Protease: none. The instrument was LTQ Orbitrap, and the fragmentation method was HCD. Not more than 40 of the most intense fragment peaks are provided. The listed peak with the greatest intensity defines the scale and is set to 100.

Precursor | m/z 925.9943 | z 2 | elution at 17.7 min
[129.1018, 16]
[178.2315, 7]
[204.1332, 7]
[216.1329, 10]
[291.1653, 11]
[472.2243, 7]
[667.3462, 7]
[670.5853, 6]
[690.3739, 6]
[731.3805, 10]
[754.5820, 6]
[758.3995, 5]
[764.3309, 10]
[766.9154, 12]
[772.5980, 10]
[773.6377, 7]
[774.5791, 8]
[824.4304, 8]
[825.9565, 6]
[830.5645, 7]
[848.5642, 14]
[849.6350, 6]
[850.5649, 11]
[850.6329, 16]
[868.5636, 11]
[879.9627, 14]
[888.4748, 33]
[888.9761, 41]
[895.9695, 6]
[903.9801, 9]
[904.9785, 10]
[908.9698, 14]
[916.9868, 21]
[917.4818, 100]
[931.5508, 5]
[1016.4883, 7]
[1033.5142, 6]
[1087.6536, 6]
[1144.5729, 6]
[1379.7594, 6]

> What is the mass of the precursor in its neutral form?
It is 1849.974 Da, since (m/z − 1.00728) × 2 gives that value.

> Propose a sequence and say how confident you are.
- NSNRYERLKATQVSKG (confidence 99%)

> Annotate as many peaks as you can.
y2 = 204.1332; internal SK = 216.1329; y3 = 291.1653; b4 = 472.2243; b11^2+ = 667.3462; y7 = 690.3739; b12^2+ = 731.3805; b6 = 764.3309; b14^2+ = 824.4304; b15-NH3^2+ = 879.9627; b15^2+ = 888.4748; b15^2+ M+1 = 888.9761; precursor-H2O^2+ = 916.9868; precursor-NH3^2+ = 917.4818; y9 = 931.5508; b8-NH3 = 1016.4883; b8 = 1033.5142; y10 = 1087.6536; b9-NH3 = 1144.5729; y12 = 1379.7594

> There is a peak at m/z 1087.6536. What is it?
m/z 1087.6536, ion y10, the last 10 residues (RLKATQVSKG), charge 1+.